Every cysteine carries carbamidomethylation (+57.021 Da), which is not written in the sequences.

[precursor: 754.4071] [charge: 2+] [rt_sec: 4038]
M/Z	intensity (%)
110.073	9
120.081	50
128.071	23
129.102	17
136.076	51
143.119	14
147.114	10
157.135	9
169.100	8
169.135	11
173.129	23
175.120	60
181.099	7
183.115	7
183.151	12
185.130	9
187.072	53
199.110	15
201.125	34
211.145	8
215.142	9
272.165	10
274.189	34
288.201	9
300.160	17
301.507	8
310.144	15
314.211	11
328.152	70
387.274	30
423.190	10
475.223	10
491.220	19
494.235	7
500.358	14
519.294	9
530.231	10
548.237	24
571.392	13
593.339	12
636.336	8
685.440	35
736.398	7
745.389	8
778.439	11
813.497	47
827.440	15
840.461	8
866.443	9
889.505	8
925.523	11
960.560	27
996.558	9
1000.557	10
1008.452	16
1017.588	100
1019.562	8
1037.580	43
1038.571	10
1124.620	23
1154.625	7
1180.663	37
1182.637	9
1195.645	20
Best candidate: [Formyl]-LGEYGFQNALIVR
P(correct): 90%
Could also be: none close
Molecular formula: C69H106N18O20
Calculated monoisotopic mass: 1506.7831 Da
Precursor error: +11.0 ppm
Explained intensity: 62%
Cleavages seen: 11 of 12
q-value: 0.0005
Neutral mass: 1506.800 Da
Peak identities: 175.12 is y1+ | 274.19 is y2+ | 387.27 is y3+ | 500.36 is y4+ | 571.39 is y5+ | 685.44 is y6+ | 813.50 is y7+ | 960.56 is y8+ | 1017.59 is y9+ | 1180.66 is y10+ | 199.11 is b2+ | 328.15 is b3+ | 491.22 is b4+ | 548.24 is b5+ | 1008.45 is b9+ | 1000.56 is y9-NH3+ | 181.10 is b2-H2O+ | 310.14 is b3-H2O+ | 530.23 is b5-H2O+ | 300.16 is a3+ | 745.39 is parent-H2O++ | 157.14 is internal-AL-CO | 185.13 is internal-AL | 187.07 is internal-GE | 120.08 is imm. F | 136.08 is imm. Y

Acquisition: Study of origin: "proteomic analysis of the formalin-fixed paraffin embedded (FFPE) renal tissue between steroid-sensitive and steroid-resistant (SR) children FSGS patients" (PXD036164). Organism of origin: Homo sapiens. Sample details: material: kidney biopsy, formalin-fixed paraffin-embedded; clinical group: focal segmental glomerulosclerosis (children). The enzyme used for digestion was trypsin. Data were collected with HCD fragmentation on Q Exactive HF.